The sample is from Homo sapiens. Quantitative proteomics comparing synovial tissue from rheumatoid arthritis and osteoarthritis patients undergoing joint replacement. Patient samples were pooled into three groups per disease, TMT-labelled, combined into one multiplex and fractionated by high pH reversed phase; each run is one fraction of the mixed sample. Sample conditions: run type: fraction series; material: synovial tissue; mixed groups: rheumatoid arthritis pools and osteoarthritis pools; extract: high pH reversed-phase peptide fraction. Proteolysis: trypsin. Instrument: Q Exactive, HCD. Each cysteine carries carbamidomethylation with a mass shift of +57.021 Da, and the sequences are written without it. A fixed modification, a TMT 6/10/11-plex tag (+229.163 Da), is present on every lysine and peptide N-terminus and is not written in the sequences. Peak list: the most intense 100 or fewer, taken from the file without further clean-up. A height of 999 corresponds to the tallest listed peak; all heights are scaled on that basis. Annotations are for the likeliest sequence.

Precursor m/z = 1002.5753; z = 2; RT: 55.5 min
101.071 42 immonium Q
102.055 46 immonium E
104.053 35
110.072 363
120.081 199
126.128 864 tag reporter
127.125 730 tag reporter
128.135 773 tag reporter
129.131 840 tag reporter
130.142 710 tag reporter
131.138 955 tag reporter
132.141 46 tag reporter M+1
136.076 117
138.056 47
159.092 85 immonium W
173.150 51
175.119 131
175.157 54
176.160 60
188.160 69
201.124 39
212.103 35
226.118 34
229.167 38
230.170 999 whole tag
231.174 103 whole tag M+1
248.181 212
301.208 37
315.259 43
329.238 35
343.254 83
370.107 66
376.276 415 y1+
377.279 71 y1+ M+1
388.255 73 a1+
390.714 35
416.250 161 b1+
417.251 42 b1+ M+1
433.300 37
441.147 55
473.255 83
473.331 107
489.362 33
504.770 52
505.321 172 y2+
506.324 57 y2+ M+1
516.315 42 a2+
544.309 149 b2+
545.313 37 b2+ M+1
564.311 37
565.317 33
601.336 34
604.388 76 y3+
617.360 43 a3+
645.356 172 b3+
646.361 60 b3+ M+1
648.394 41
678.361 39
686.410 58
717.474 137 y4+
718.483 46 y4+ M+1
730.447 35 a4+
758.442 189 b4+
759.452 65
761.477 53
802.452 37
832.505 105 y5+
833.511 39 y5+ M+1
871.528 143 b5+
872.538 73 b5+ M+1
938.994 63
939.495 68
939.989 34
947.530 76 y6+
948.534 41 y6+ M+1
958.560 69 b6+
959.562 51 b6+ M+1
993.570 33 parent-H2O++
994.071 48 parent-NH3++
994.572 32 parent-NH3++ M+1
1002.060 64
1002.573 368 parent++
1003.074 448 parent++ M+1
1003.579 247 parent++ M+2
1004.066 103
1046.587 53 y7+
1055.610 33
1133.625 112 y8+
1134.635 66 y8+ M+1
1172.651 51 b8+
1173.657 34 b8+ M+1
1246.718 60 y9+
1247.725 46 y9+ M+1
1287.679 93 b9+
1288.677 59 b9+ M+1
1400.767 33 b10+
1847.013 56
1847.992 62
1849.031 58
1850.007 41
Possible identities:
* WQTLLSVDDLVEK (confidence 99%)
Modified residues: only the fixed ones | Precursor mass error: +0.8 ppm | Cleavages seen: 12 of 12 | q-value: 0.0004 | Neutral mass: 2003.136 Da | Stretches of unproven order: none